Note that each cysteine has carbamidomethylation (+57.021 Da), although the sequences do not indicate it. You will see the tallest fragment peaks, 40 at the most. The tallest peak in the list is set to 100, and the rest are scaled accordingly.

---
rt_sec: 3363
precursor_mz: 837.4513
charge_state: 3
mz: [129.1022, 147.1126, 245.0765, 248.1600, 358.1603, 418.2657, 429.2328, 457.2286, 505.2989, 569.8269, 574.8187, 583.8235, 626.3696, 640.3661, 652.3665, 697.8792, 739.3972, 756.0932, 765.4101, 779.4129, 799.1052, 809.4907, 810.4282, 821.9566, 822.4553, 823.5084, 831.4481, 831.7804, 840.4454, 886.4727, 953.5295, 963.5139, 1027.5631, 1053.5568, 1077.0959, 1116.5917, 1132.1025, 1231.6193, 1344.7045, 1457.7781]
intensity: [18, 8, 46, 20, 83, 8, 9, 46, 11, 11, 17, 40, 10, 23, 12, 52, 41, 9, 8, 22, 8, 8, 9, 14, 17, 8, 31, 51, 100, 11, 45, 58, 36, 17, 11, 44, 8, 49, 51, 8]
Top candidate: DELVKPENKILDYLTSFSGITK, probability 99%
PTMs: none; Elemental formula: C114H184N26O37; Theoretical neutral mass: 2509.3316 Da; Precursor error: +0.2 ppm; Cleavages seen: 17 of 21; Order not shown by the fragments: P6-K9, G19-I20
Marked peaks: {"y1-18": 129.1022, "y1": 147.1126, "b2": 245.0765, "y2": 248.1600, "b3": 358.1603, "y4": 418.2657, "a4": 429.2328, "b4": 457.2286, "y5": 505.2989, "b10-18(2+)": 574.8187, "b10(2+)": 583.8235, "b11(2+)": 640.3661, "y6": 652.3665, "b12(2+)": 697.8792, "y7": 739.3972, "y20(3+)": 756.0932, "b13(2+)": 779.4129, "y21(3+)": 799.1052, "p-18(3+)": 831.4481, "p-17(3+)": 831.7804, "y8": 840.4454, "b15(2+)": 886.4727, "y9": 953.5295, "y17(2+)": 963.5139, "y18(2+)": 1027.5631, "b9": 1053.5568, "y19(2+)": 1077.0959, "y10": 1116.5917, "b20(2+)": 1132.1025, "y11": 1231.6193, "y12": 1344.7045, "y13": 1457.7781}

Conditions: Sample conditions: run type: standard. Acquired with HCD fragmentation. The peptides are synthetic standards.